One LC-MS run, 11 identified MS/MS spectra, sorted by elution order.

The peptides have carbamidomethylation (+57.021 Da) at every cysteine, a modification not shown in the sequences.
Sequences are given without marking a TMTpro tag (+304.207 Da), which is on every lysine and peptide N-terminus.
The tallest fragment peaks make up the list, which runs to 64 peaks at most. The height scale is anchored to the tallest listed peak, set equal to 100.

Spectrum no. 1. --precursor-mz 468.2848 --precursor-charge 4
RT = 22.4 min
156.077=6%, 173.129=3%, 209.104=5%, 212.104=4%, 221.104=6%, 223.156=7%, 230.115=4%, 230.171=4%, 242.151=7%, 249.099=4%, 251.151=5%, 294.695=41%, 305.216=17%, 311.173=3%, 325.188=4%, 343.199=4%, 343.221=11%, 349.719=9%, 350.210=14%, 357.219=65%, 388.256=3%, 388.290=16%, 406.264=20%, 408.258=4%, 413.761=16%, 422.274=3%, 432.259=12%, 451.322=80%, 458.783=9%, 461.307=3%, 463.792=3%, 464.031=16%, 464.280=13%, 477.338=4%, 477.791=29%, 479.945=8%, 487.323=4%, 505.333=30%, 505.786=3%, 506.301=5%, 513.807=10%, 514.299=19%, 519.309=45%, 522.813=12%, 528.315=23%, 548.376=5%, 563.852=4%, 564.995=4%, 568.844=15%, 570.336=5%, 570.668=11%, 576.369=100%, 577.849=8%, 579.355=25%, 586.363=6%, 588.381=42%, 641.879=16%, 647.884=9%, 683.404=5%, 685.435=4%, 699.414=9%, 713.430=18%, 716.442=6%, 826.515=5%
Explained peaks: internal AH = 209.10, internal QT-H2O = 212.10, internal HI-CO = 223.16, internal QT = 230.12, internal IQ = 242.15, internal HI = 251.15, y2++ = 294.70, intact tag = 305.22, internal IQT-H2O = 325.19, internal IQT = 343.20, y3-NH3++ = 350.21, b4++ = 357.22, b1 = 406.26, y4++ = 408.26, b5++ = 413.76, y8+++ = 432.26, y1 = 451.32, y5++ = 458.78, prec-NH3++++ = 464.03, prec-NH3++++ iso1 = 464.28, a2 = 477.34, b6++ = 477.79, b2-H2O = 487.32, b2 = 505.33, y6-H2O++ = 513.81, y6-NH3++ = 514.30, b7-H2O++ = 519.31, y6++ = 522.81, b7++ = 528.32, a3 = 548.38, b8-H2O++ = 568.84, b3 = 576.37, b8++ = 577.85, y7++ = 579.36, y2 = 588.38, b9++ = 641.88, y8++ = 647.88, y9++ = 683.40, a4 = 685.44, y3-NH3 = 699.41, b4 = 713.43, y3 = 716.44, b5 = 826.52
Best hit: TVAHIQTVQHK, 0.99
From protein: Long-chain specific acyl-CoA dehydrogenase, mitochondrial (Acadl, P51174)
Taxon: Mus musculus
Neutral mass: 1869.110 Da
Stretches of unproven order: none

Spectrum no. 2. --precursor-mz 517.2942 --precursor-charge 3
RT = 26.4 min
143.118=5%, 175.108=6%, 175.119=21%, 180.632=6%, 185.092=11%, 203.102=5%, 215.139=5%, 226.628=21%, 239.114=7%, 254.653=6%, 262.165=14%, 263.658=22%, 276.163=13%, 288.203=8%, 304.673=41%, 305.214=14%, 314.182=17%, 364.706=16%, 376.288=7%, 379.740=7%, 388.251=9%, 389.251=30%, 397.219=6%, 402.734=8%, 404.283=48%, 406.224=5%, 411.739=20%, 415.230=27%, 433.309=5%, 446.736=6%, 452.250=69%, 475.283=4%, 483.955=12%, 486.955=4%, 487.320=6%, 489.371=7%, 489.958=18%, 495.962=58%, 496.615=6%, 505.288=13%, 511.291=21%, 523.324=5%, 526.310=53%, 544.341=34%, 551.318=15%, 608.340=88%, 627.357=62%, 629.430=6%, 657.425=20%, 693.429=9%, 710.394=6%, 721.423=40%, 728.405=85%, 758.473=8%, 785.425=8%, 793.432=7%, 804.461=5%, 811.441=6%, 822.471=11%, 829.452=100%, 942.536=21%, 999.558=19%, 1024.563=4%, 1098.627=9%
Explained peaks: internal TT-CO = 175.11, y1 = 175.12, internal TT-H2O = 185.09, internal TT = 203.10, internal LT = 215.14, internal TH = 239.11, y4-H2O++ = 254.65, y4++ = 263.66, y2 = 288.20, intact tag = 305.21, y5++ = 314.18, y6++ = 364.71, y3 = 389.25, y7-H2O++ = 406.22, y7++ = 415.23, b1 = 452.25, b2-CH4SO = 487.32, prec-CH4SO+++ = 495.96, prec-H2O+++ = 511.29, a2 = 523.32, y4 = 526.31, b3-CH4SO = 544.34, b2 = 551.32, b3 = 608.34, y5 = 627.36, b4-CH4SO = 657.43, a4 = 693.43, y6-H2O = 710.39, b4 = 721.42, y6 = 728.41, b5-CH4SO = 758.47, b5-H2O = 804.46, y7-H2O = 811.44, b5 = 822.47, y7 = 829.45, y8 = 942.54, y9 = 999.56, b7 = 1024.56, y10 = 1098.63
Best hit: M[Oxidation]VGLTTTHTLR, 0.99
From protein: EPM2A-interacting protein 1 (Epm2aip1, Q8VEH5)
Taxon: Mus musculus
Neutral mass: 1548.861 Da
Stretches of unproven order: none

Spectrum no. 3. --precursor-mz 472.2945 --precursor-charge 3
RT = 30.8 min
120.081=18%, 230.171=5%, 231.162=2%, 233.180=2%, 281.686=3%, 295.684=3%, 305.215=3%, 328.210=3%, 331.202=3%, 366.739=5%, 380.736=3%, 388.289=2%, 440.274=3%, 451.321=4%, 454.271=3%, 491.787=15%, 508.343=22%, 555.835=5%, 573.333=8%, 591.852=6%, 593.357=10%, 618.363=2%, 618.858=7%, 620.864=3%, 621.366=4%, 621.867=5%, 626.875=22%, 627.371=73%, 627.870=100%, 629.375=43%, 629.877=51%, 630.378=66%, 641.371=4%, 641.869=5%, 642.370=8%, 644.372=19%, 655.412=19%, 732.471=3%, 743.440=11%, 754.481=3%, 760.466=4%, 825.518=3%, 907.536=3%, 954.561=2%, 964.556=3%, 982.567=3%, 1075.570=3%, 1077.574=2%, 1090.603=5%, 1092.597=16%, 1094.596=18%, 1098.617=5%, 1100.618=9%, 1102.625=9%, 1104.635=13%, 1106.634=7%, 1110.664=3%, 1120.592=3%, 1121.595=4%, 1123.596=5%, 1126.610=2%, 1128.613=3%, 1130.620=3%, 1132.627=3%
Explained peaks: immonium F = 120.08, b1++ = 231.16, b2++ = 295.68, intact tag = 305.22, y3++ = 328.21, b3++ = 331.20, b4++ = 380.74, y1 = 451.32, b5++ = 454.27, y2 = 508.34, b2-NH3 = 573.33, b3-NH3 = 644.37, y3 = 655.41, a4 = 732.47, b4-NH3 = 743.44, y4 = 754.48, b4 = 760.47, y5 = 825.52, b5 = 907.54, y6 = 954.56, b6 = 964.56
Best hit: REAVFGK, 0.99
From protein: Plasma membrane calcium-transporting ATPase 1 (Atp2b1, G5E829)
Taxon: Mus musculus
Neutral mass: 1413.862 Da
Stretches of unproven order: none

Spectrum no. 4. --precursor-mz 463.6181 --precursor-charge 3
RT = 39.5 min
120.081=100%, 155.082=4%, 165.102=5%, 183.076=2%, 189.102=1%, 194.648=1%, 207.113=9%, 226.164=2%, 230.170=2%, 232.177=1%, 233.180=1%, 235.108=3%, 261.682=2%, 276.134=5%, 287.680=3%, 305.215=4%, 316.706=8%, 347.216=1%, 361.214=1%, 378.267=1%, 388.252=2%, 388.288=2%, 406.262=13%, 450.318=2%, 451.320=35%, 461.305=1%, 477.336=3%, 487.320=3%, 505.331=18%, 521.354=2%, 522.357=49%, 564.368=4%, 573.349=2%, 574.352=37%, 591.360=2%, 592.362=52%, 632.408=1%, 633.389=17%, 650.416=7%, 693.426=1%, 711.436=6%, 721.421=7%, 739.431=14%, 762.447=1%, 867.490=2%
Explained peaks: immonium F = 120.08, internal SF-CO = 207.11, y1++ = 226.16, internal SF = 235.11, y2++ = 261.68, internal FQ = 276.13, intact tag = 305.22, a1 = 378.27, b1 = 406.26, y1 = 451.32, a2 = 477.34, b2-H2O = 487.32, b2 = 505.33, y2 = 522.36, a3 = 564.37, b3-H2O = 574.35, b3 = 592.36, y3-H2O = 632.41, y3-NH3 = 633.39, y3 = 650.42, a4 = 711.44, b4-H2O = 721.42, b4 = 739.43, b5 = 867.49
Best hit: TVSFQAK, 0.99
From protein: Large ribosomal subunit protein mL63 (Mrpl57, Q9CQF8)
Taxon: Mus musculus
Neutral mass: 1387.832 Da
Stretches of unproven order: none

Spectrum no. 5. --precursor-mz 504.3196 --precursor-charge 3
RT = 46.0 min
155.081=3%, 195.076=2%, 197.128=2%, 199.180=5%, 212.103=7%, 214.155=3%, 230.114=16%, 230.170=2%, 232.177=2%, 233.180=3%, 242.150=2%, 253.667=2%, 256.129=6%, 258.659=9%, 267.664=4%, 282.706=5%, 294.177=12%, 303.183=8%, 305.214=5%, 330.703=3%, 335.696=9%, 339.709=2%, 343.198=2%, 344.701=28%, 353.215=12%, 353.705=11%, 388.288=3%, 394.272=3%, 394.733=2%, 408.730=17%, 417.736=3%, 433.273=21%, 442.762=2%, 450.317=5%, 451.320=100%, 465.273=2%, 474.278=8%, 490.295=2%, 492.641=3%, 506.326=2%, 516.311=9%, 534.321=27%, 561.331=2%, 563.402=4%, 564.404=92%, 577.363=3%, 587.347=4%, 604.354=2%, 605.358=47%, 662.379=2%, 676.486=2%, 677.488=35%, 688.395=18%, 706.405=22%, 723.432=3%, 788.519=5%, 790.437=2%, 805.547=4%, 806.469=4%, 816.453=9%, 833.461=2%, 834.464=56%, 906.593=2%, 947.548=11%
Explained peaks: internal TQ-H2O = 212.10, internal QL-CO = 214.16, internal TQ = 230.11, internal QL = 242.15, y2++ = 282.71, intact tag = 305.21, internal TQL = 343.20, b1 = 433.27, y1 = 451.32, a2 = 506.33, b2-H2O = 516.31, b2 = 534.32, y2 = 564.40, a3 = 577.36, b3-H2O = 587.35, b3 = 605.36, y3 = 677.49, b4-H2O = 688.40, b4 = 706.41, y4-NH3 = 788.52, y4 = 805.55, a5 = 806.47, b5-H2O = 816.45, b5 = 834.46, y5 = 906.59, b6 = 947.55
Best hit: QTATQLLK, 0.99
From protein: Large ribosomal subunit protein eL8 (Rpl7a, P12970)
Taxon: Mus musculus
Neutral mass: 1509.937 Da
Stretches of unproven order: none

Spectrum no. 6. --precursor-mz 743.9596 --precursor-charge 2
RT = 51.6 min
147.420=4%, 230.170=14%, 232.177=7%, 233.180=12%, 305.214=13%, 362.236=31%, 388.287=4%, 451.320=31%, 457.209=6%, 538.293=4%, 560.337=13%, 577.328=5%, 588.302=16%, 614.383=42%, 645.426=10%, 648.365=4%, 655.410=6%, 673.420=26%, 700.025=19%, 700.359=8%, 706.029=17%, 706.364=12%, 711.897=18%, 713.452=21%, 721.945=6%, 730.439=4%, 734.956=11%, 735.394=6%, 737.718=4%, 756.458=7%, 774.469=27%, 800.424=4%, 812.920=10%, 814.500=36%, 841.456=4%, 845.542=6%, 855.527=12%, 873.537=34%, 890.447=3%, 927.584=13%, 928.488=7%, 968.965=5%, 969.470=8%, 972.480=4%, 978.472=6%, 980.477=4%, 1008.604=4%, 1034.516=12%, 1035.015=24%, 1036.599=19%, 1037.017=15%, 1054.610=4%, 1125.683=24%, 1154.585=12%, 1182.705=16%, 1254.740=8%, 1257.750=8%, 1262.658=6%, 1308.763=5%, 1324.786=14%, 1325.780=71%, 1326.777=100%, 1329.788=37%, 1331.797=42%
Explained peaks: intact tag = 305.21, b1 = 362.24, y1 = 451.32, b3 = 560.34, y2 = 614.38, a4 = 645.43, b4-H2O = 655.41, b4 = 673.42, y3 = 713.45, prec-H2O++ = 734.96, b5-H2O = 756.46, b5 = 774.47, y4 = 814.50, a6 = 845.54, b6-H2O = 855.53, b6 = 873.54, y5 = 927.58, a7 = 1008.60, b7 = 1036.60, y7 = 1125.68
Best hit: GPTLTVYK, 0.99
From protein: Cullin-1 (Cul1, Q9WTX6)
Taxon: Mus musculus
Neutral mass: 1485.905 Da
Stretches of unproven order: P2-T3

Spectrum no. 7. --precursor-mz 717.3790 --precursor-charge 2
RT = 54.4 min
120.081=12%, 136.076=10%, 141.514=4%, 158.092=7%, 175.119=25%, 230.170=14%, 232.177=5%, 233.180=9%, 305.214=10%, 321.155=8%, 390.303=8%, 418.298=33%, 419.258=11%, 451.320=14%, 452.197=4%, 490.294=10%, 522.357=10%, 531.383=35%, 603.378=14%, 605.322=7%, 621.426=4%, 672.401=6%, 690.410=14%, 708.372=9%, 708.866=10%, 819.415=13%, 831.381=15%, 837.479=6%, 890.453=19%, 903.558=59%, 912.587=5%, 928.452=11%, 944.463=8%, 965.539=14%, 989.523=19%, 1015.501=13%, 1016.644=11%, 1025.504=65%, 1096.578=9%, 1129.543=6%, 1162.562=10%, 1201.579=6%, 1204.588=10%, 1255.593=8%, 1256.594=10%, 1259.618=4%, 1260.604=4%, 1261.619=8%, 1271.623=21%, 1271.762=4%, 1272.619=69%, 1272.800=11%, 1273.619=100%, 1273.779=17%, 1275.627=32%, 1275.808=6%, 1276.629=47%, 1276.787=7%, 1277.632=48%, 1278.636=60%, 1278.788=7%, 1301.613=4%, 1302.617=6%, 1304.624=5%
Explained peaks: immonium F = 120.08, immonium Y = 136.08, y1-NH3 = 158.09, y1 = 175.12, intact tag = 305.21, y2-NH3 = 321.16, b1 = 419.26, y3-NH3 = 452.20, b2 = 490.29, b3 = 603.38, b4-H2O = 672.40, b4 = 690.41, prec-H2O++ = 708.37, prec-NH3++ = 708.87, y6 = 831.38, b5 = 837.48, y7 = 944.46, b6 = 965.54, y8 = 1015.50, b7 = 1096.58
Best hit: NAISFQMYR, 0.99
From protein: Enoyl-CoA delta isomerase 2 (Eci2, Q9WUR2)
Taxon: Mus musculus
Neutral mass: 1432.743 Da
Stretches of unproven order: none

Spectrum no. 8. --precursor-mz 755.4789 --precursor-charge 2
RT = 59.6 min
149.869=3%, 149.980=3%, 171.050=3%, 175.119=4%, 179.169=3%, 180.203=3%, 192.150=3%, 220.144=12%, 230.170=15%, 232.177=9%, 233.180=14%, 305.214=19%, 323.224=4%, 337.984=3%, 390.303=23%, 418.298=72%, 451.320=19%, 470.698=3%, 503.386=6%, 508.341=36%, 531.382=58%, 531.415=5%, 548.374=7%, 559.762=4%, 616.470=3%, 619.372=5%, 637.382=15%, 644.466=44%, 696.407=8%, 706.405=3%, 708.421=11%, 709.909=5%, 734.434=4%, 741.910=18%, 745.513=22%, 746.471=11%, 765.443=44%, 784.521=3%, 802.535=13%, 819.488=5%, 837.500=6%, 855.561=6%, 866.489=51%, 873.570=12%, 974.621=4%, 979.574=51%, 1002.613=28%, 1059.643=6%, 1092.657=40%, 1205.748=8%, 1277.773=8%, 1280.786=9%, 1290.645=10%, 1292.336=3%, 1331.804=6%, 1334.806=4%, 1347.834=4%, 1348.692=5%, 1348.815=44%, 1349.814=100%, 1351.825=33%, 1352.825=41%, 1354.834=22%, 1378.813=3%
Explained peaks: intact tag = 305.21, a1 = 390.30, b1 = 418.30, y1 = 451.32, a2 = 503.39, y2 = 508.34, b2 = 531.38, a3 = 616.47, y3-H2O = 619.37, y3 = 637.38, b3 = 644.47, y4 = 708.42, b4 = 745.51, prec-H2O++ = 746.47, y5 = 765.44, b5-H2O = 784.52, b5 = 802.54, b6-H2O = 855.56, y6 = 866.49, b6 = 873.57, a7 = 974.62, y7 = 979.57, b7 = 1002.61, b8 = 1059.64, y8 = 1092.66
Best hit: LILTGAEGK, 0.99
Neutral mass: 1508.943 Da
Stretches of unproven order: none

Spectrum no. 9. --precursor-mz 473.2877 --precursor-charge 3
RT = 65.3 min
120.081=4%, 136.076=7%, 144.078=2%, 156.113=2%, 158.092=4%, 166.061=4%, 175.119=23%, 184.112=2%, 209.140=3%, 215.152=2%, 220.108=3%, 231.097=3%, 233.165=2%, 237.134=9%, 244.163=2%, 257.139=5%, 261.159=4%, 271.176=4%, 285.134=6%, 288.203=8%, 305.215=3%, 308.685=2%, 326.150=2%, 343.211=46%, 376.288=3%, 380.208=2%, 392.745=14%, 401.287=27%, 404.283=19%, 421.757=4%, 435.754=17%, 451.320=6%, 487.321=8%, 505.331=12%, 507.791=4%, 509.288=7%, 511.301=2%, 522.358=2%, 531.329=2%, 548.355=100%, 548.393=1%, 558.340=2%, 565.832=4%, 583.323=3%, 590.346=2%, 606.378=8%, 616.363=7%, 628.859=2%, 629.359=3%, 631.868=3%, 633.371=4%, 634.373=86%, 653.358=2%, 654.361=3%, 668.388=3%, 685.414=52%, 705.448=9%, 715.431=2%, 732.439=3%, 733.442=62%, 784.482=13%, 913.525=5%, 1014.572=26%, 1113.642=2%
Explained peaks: immonium F = 120.08, y1-NH3 = 158.09, y1 = 175.12, internal VH-CO = 209.14, internal TE = 231.10, internal FL-CO = 233.17, internal VH = 237.13, internal HF-CO = 257.14, internal FL = 261.16, y2-NH3 = 271.18, internal HF = 285.13, y2 = 288.20, intact tag = 305.22, y5++ = 343.21, a1 = 376.29, y6++ = 392.75, y3 = 401.29, b1 = 404.28, b5++ = 435.75, b2-H2O = 487.32, b2 = 505.33, y8++ = 507.79, b6++ = 509.29, internal HFLL = 511.30, y4-NH3 = 531.33, y4 = 548.36, b7++ = 565.83, a3 = 606.38, b3-H2O = 616.36, b3 = 634.37, y5-NH3 = 668.39, y5 = 685.41, a4 = 705.45, b4-H2O = 715.43, b4 = 733.44, y6 = 784.48, y7 = 913.53, y8 = 1014.57
Best hit: VTEVHFLLR, 0.99
From protein: Exostosin-like 3 (Extl3, Q9WVL6)
Taxon: Mus musculus
Neutral mass: 1416.841 Da
Stretches of unproven order: none

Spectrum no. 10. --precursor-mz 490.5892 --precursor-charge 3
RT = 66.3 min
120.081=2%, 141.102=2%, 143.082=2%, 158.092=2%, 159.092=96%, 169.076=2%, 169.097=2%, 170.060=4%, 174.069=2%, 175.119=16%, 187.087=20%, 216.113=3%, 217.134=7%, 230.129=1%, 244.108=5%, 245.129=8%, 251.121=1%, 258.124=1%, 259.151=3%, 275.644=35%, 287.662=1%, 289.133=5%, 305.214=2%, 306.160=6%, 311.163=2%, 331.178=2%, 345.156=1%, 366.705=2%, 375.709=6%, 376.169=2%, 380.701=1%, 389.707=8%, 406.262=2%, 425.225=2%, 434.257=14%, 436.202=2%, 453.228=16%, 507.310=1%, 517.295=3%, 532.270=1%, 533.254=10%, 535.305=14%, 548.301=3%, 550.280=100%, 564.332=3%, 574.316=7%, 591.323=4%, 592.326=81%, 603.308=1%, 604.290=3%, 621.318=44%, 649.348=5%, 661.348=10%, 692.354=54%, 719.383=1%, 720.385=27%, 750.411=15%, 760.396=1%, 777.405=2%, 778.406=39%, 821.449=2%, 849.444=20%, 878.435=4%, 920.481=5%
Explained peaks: immonium F = 120.08, internal AP-CO = 141.10, internal AA = 143.08, y1-NH3 = 158.09, immonium W = 159.09, internal AP = 169.10, y1 = 175.12, internal GW-CO = 216.11, internal PF-CO = 217.13, internal WA-CO = 230.13, internal GW = 244.11, internal PF = 245.13, internal WA = 258.12, y4++ = 275.64, y2-NH3 = 289.13, intact tag = 305.21, y2 = 306.16, y5++ = 311.16, internal TGW = 345.16, internal PFM = 376.17, a1 = 406.26, b1 = 434.26, y3-NH3 = 436.20, y3 = 453.23, a2 = 507.31, b2-H2O = 517.30, y4-H2O = 532.27, y4-NH3 = 533.25, b2 = 535.31, y4 = 550.28, a3 = 564.33, b3-H2O = 574.32, b3 = 592.33, y5-NH3 = 604.29, y5 = 621.32, y6 = 692.35, a4 = 750.41, b4-H2O = 760.40, b4 = 778.41, a5 = 821.45, b5 = 849.44, y7 = 878.44, b6 = 920.48
Best hit: ETGWAAPFMR, 0.99
From protein: Synaptophysin (Syp, Q62277)
Taxon: Mus musculus
Neutral mass: 1468.746 Da
Stretches of unproven order: none

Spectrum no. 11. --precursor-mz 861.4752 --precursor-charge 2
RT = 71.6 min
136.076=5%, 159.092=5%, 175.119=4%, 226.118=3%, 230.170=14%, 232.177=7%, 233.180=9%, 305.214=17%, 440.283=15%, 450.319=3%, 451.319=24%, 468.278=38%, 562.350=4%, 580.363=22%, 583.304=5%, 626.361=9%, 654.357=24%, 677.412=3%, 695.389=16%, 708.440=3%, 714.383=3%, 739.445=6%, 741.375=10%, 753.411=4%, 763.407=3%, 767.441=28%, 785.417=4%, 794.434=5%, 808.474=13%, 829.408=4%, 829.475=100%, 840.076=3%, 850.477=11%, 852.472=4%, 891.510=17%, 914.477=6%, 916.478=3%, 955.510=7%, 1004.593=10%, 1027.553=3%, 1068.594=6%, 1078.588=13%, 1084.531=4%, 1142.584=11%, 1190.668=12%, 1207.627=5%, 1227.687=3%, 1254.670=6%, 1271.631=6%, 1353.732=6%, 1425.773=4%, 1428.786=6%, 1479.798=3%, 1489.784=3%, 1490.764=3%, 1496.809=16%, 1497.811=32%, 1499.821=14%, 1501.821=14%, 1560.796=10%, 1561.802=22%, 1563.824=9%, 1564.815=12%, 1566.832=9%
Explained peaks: immonium Y = 136.08, immonium W = 159.09, intact tag = 305.21, a1 = 440.28, y1 = 451.32, b1 = 468.28, y2-H2O = 562.35, y2 = 580.36, a2 = 626.36, b2 = 654.36, y3 = 695.39, a3 = 739.45, b3 = 767.44, y4 = 808.47, prec-CH4SO++ = 829.48, b4-CH4SO = 850.48, prec-H2O++ = 852.47, y5-CH4SO = 891.51, b4 = 914.48, y5 = 955.51, y6-CH4SO = 1004.59, b5 = 1027.55, y6 = 1068.59, b6-CH4SO = 1078.59, b6 = 1142.58, y7-CH4SO = 1190.67, b7-CH4SO = 1207.63, y7 = 1254.67, b7 = 1271.63
Best hit: YWLM[Oxidation]LDEK, 0.99
From protein: Prostaglandin E synthase 2 (Ptges2, Q8BWM0)
Taxon: Mus musculus
Neutral mass: 1720.936 Da
Stretches of unproven order: none

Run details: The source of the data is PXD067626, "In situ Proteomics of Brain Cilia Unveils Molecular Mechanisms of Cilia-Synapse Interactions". Organism(s): Mus musculus. Proteins were digested with trypsin. MS/MS fragmentation: HCD.